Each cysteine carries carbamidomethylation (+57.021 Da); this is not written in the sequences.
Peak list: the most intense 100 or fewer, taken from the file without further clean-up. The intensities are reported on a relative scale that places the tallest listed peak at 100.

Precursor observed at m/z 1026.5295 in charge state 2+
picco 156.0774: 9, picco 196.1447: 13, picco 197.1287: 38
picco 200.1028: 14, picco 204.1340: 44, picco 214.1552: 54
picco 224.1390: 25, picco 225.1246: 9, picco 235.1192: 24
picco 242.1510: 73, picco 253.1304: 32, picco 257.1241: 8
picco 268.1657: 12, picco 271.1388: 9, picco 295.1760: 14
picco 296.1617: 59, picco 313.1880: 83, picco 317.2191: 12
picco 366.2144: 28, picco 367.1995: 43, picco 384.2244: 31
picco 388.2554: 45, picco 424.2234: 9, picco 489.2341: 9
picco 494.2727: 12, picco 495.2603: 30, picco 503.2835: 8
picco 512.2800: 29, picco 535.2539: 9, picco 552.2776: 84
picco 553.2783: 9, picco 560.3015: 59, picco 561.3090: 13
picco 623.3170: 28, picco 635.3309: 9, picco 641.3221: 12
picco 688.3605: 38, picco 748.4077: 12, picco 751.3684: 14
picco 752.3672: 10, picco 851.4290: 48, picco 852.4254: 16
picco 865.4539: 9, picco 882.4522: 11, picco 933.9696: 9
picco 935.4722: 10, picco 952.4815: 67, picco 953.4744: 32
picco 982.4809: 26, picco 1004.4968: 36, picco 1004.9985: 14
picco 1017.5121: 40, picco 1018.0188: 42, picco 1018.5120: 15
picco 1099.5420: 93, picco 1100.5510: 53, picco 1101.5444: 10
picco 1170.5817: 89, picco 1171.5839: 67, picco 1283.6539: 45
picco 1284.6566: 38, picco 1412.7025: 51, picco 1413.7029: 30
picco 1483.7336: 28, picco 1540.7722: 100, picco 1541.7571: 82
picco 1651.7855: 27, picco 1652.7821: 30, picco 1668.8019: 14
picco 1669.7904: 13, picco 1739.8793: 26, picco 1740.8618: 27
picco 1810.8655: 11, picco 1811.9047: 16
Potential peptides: {"QLAAQGAELAFTYQGDALGK": "99%"}
Error: +5.9 ppm
Matched intensity: 80%
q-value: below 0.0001
Protein's organism: Brucella abortus
Measured neutral mass: 2051.044 Da
Residues whose order the peaks leave open: Q1-L2, G19-K20
What each peak is: int AQ = 200.1028 | y2 = 204.1340 | a2 = 214.1552 | b2-H2O = 224.1390 | b2-NH3 = 225.1246 | b2 = 242.1510 | int AQG = 257.1241 | int AAQ = 271.1388 | b3-H2O = 295.1760 | b3-NH3 = 296.1617 | b3 = 313.1880 | y3 = 317.2191 | b4-H2O = 366.2144 | b4-NH3 = 367.1995 | b4 = 384.2244 | y4 = 388.2554 | b5-H2O = 494.2727 | b5-NH3 = 495.2603 | y5 = 503.2835 | b5 = 512.2800 | b6-NH3 = 552.2776 | b6-NH3 M+1 = 553.2783 | y6 = 560.3015 | y6 M+1 = 561.3090 | b7-NH3 = 623.3170 | y7 = 688.3605 | b8-H2O = 751.3684 | b8-H2O M+1 = 752.3672 | y8 = 851.4290 | y8 M+1 = 852.4254 | b9-NH3 = 865.4539 | b9 = 882.4522 | y9 = 952.4815 | precursor-H2O++ = 1017.5121 | precursor-H2O++ M+1 = 1018.0188 | precursor-H2O++ M+2 = 1018.5120 | y10 = 1099.5420 | y10 M+1 = 1100.5510 | y11 = 1170.5817 | y11 M+1 = 1171.5839 | y12 = 1283.6539 | y12 M+1 = 1284.6566 | y13 = 1412.7025 | y13 M+1 = 1413.7029 | y14 = 1483.7336 | y15 = 1540.7722 | y16-NH3 = 1651.7855 | y16-NH3 M+1 = 1652.7821 | y16 = 1668.8019 | y17 = 1739.8793 | y18 = 1810.8655

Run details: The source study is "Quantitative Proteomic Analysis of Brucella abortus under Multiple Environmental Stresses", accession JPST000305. This sample is of Brucella abortus origin. Conditions of this sample: strain: 104-M; material: cells. The proteins were cleaved with trypsin. These spectra were measured on Q Exactive.